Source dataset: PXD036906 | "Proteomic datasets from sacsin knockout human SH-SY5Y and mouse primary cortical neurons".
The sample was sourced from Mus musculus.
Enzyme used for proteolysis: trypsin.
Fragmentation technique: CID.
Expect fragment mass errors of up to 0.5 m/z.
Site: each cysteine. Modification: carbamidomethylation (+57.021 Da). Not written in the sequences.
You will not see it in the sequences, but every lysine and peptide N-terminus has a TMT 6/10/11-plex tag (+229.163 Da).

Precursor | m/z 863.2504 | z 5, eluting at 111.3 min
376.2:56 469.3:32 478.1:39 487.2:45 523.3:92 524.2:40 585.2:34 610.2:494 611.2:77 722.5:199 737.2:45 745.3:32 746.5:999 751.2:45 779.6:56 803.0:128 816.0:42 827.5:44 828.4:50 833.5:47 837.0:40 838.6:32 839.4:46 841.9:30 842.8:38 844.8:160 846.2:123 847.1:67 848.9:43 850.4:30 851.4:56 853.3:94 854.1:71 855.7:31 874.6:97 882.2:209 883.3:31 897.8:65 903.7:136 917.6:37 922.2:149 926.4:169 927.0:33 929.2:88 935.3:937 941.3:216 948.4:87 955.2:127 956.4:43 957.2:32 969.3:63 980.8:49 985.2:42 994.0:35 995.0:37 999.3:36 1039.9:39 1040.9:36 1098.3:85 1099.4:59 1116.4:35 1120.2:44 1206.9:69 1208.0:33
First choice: EQPGNTVSSGQEDFPSVLFETAASLPSLSPLSTVSFK
Match probability: 0.90
Elemental formula: C187[13C]8H305N43[15N]2O64; Calculated monoisotopic mass: 4311.2204 Da; Precursor error: -1.1 ppm; Matched intensity: 40%; Backbone bonds with an ion: 10 of 36; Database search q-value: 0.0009; Protein: Reticulon-4 (Rtn4, Q99P72); Residues: 195-231; Species: Mus musculus; Order taken from the database: E1-Q2, P3-V7, S8-E12, D13-F14, P15-A22, A23-S24, P26-V34
Ion assignments: 376.2 -> y1, 487.2 -> b2, 523.3 -> y2, 524.2 -> y2 13C, 610.2 -> y3, 611.2 -> y3 13C, 722.5 -> b12^2, 746.5 -> y12^2, 803.0 -> y13^2, 853.3 -> b14^2, 882.2 -> y15^2, 955.2 -> b7, 956.4 -> b7 13C